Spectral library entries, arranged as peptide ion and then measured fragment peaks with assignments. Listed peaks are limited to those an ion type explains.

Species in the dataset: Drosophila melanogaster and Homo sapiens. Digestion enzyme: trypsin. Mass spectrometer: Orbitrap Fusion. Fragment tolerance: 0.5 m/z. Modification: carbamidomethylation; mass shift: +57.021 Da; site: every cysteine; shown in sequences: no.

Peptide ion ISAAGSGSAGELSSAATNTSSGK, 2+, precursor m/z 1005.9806
1010.3|999 y_11;1123.4|704 y_12;923.3|579 y_10;694.2|512 y_7
254.1|503 b_3-H2O;765.3|439 y_8;1011.3|412 y_11 13C;593.2|383 y_6
378.1|363 y_4;836.2|308 y_9;870.3|277 b_11-H2O or y_20(2+);272.2|248 b_3
1309.5|230 y_14;996.9|193 precursor-H2O(2+);888.3|189 b_11;479.1|187 y_5
1124.4|182 y_12 13C;315.2|177 a_4;204.1|176 y_2;702.3|167 b_9
291.2|158 y_3;201.0|145 b_2;766.3|144 y_8 13C;343.1|144 b_4
684.3|137 b_9-H2O;469.2|134 b_6-H2O;759.3|120 b_10;400.2|118 b_5
949.4|116 y_22(2+);1310.6|115 y_14 13C;147.1|107 y_1;129.1|103 y_1-H2O
360.1|101 y_4-H2O;924.3|94 y_10 13C;372.2|92 a_5;748.3|92 y_8-NH3
379.2|89 y_4 13C;594.1|88 y_6 13C;906.4|85 y_10-NH3 or y_21(2+);889.2|85 b_11 13C
Probability: 99%

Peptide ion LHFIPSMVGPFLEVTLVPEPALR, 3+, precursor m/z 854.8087
682.3|999 y_6;781.3|337 y_7;683.2|260 y_6 13C;995.4|217 y_9
511.2|193 b_4;456.2|193 y_4;398.2|165 b_3;894.4|158 y_8
925.3|158 b_8;982.4|145 b_9;735.0|127 b_13(2+);826.3|110 b_7
782.4|104 y_7 13C;996.4|100 y_9 13C;175.0|88 y_1;251.1|88 b_2
670.3|79 b_12(2+);1094.5|73 y_10;834.9|59 b_15(2+);341.6|58 y_6(2+)
540.2|53 b_10(2+);512.2|50 b_4 13C;926.3|47 b_8 13C;784.4|45 b_14(2+)
665.3|42 y_6-NH3;983.4|42 b_9 13C
Probability: 99%

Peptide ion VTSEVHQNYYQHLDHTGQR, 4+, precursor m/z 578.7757
704.7|999 y_17(3+);738.4|780 y_18(3+);599.7|537 y_14(3+);173.1|372 a_2
899.0|295 y_14(2+);201.1|265 b_2;598.2|262 y_5;713.3|253 y_6
766.5|247 y_12(2+);136.0|240 immonium Y;175.1|217 y_1;830.5|208 y_13(2+)
826.3|192 y_7;709.6|151 y_11(2+);714.2|134 y_6 13C;963.3|128 y_8
627.8|127 y_10(2+);461.2|116 y_4
Probability: 99%